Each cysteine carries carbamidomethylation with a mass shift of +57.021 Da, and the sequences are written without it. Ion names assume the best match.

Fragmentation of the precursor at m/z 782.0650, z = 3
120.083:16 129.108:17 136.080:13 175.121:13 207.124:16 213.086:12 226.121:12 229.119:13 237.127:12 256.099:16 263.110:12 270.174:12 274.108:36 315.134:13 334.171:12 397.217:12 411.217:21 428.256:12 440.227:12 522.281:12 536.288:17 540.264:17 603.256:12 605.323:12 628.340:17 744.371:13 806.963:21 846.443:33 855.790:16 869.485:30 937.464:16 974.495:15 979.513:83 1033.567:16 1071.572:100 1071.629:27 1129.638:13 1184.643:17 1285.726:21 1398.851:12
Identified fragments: 175.121: y1 +R | 846.443: y8 | 1071.572: y10 +PK | 536.288: y10(2+) | 1184.643: y11 +L | 1285.726: y12 +T | 806.963: y15(2+) +VDL | 979.513: y18(2+) +SEE | 274.108: b3 +GDT | 603.256: b6 +LSE | 256.099: b3-H2O | 229.119: int EV
Proposed peptides:
  GDTLSEEVDLTLPKDVIEGSAR	probable
Modified residues: none; Theoretical neutral mass: 2343.1805 Da; Precursor mass error: -3.1 ppm; Intensity explained: 47%; Observed mass: 2343.173 Da; Residues whose order the peaks leave open: G1-T3, S5-E6, V8-L10, P13-K14, D15-A21

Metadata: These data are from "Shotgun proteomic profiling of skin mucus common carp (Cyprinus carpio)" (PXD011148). Material from Cyprinus carpio was analysed. Protease used: trypsin. The data come from TripleTOF 5600.